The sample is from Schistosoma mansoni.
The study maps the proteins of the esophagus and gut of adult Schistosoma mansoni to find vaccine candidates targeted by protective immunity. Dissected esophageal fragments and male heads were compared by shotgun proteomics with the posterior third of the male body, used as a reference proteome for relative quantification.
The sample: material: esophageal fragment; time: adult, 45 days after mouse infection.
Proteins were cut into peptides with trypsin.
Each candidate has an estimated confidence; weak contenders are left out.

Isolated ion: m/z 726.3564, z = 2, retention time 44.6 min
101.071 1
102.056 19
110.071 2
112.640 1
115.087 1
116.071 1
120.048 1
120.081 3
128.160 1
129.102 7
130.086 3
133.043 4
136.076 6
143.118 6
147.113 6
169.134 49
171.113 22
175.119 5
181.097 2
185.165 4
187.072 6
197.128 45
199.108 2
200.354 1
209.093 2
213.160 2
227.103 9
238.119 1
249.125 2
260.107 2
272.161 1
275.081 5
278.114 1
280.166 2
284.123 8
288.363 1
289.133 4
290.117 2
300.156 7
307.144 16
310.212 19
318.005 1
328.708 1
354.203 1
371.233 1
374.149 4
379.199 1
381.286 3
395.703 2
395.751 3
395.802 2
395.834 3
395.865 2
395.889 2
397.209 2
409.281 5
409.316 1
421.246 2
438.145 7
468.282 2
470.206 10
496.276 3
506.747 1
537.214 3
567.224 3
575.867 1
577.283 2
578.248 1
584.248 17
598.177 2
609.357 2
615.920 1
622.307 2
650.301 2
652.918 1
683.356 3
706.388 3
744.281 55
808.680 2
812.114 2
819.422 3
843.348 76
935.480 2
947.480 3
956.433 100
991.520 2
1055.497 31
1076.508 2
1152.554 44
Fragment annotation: y1 (147.113), y2 (307.144), y3 (470.206), y4 (584.248), y5 (744.281), y6 (843.348), y7 (956.433), y8 (1055.497), y9 (1152.554), b2 (171.113), b3 (300.156), b4 (397.209), b5 (496.276), b6 (609.357), y1-H2O (129.102), y1-NH3 (130.086), y2-H2O (289.133), y2-NH3 (290.117), y4-NH3 (567.224), b4-H2O (379.199), a2 (143.118), a3 (272.161), a5 (468.282), PV-CO internal (169.134), VI-CO internal (185.165), GE internal (187.072), PV internal (197.128), EP-CO internal (199.108), EP-H2O internal (209.093), VI internal (213.160), EP internal (227.103), VC(cam) internal (260.107), C(cam)N internal (275.081), NY internal (278.114), GEP internal (284.123), PVI internal (310.212), VC(cam)N internal (374.149), PVIV internal (409.281), C(cam)NY internal (438.145), VC(cam)NY internal (537.214), C(cam)NYC(cam) internal (598.177), PVIVC(cam)N internal (683.356), immonium E (102.056), immonium C(cam) (133.043), immonium Y (136.076)
Candidates:
* LGEPVIVC(cam)NYC(cam)K | 99%
Chemical formula: C63H102N16O19S2
Explained intensity: 89%
Protein match: Eukaryotic translation initiation factor 3 subunit G (A0A5K4F5N0)
Order not shown by the fragments: L1-G2